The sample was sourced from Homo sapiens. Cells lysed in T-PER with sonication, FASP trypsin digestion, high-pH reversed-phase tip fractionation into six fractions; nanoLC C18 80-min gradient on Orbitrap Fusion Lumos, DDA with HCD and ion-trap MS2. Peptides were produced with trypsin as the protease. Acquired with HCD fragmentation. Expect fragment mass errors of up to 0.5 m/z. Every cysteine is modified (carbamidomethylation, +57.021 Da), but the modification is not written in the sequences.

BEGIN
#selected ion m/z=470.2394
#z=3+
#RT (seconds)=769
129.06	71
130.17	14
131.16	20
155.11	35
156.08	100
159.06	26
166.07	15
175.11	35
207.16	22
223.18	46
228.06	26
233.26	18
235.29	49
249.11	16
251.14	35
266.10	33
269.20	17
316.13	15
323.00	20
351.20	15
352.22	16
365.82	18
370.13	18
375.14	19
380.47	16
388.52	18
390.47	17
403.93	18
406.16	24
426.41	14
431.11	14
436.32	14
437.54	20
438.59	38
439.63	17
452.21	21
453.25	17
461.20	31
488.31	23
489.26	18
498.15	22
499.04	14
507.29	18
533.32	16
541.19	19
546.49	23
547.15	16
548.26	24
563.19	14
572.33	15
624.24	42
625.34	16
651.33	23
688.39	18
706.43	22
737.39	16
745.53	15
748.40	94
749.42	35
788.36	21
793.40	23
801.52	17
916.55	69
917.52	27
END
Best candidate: TGSAPHLTHHTLH - 0.99
Elemental formula: C61H93N21O18
Calculated mass: 1407.7007 Da
Precursor error: -3.1 ppm
Bond coverage: 8 of 12
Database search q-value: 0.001
Protein: Queuine tRNA-ribosyltransferase accessory subunit 2 (QTRT2, Q9H974)
Precursor neutral mass: 1407.696 Da
Order not shown by the fragments: T1-G2, S3-A4, H6-L7, T8-H9
Peak labels:
ion	m/z
a2+	131.16
y1+	156.08
b2+	159.06
b3-H2O+	228.06
y2-H2O+	251.14
y2+	269.20
y3-H2O+	352.22
y3+	370.13
y8++	498.15
y4+	507.29
y9++	547.15
y6+	745.53